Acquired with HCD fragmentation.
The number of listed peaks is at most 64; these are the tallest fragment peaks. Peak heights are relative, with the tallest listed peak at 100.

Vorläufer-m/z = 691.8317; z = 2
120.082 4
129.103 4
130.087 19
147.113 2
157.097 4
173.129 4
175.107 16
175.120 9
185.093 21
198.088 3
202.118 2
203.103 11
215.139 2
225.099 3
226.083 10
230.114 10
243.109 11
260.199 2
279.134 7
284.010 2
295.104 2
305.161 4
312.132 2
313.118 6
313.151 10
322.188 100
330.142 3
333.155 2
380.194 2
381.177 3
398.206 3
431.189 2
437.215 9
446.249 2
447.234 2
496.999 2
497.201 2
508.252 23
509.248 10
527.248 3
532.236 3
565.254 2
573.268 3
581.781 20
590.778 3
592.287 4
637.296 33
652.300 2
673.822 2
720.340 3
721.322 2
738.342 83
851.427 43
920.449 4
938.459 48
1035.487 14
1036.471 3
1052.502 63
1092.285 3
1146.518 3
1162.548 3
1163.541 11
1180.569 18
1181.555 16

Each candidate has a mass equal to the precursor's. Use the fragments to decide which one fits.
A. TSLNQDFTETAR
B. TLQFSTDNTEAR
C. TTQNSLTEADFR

Which one? C, TTQNSLTEADFR.

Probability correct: 99%
Identified fragments: 120.082 [imm F]; 175.107 [a(2)]; 175.120 [y(1)]; 185.093 [b(2)-H2O]; 202.118 [int TQ-CO]; 203.103 [b(2)]; 215.139 [int LT]; 230.114 [int TQ]; 243.109 [int QN]; 305.161 [y(2)-NH3]; 312.132 [int QNS-H2O]; 313.151 [b(3)-H2O]; 322.188 [y(2)]; 330.142 [int QNS]; 431.189 [int TQNS]; 437.215 [y(3)]; 508.252 [y(4)]; 532.236 [b(5)]; 581.781 [y(10)-H2O^2]; 637.296 [y(5)]; 721.322 [y(6)-NH3]; 738.342 [y(6)]; 851.427 [y(7)]; 920.449 [y(8)-H2O]; 938.459 [y(8)]; 1052.502 [y(9)]; 1162.548 [y(10)-H2O]; 1163.541 [y(10)-NH3]; 1180.569 [y(10)]